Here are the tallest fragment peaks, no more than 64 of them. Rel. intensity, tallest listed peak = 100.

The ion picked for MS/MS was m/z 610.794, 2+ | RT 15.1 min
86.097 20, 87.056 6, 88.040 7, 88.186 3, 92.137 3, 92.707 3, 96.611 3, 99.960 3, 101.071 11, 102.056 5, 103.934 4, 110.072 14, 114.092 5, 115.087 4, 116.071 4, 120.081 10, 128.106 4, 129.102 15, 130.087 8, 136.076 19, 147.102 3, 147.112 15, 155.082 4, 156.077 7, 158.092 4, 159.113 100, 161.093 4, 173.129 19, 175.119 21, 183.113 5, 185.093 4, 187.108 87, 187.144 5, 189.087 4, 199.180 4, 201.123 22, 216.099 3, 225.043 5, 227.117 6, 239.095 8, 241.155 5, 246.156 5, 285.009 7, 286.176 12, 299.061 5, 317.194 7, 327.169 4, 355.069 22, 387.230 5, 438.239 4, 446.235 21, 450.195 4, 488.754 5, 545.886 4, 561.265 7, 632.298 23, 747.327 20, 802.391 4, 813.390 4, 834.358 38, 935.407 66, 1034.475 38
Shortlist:
* SVVTSDADEAAR | 99%
Elemental formula: C48H81N15O22 | Theoretical neutral mass: 1219.5681 Da | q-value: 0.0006
Ions assigned:
159.113,a2
187.108,b2
935.407,y9
1034.475,y10
834.358,y8
632.298,y6
201.123,internal-VT
446.235,y4
175.119,y1
747.327,y7
173.129,internal-VT-CO
286.176,b3
561.265,y5
317.194,y3
88.040,D immonium
183.113,internal-VT-H2O
102.056,E immonium
246.156,y2
189.087,internal-TS
158.092,y1-NH3
161.093,internal-TS-CO

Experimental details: The peptides result from digestion with trypsin. Tandem mass spectra were obtained by HCD.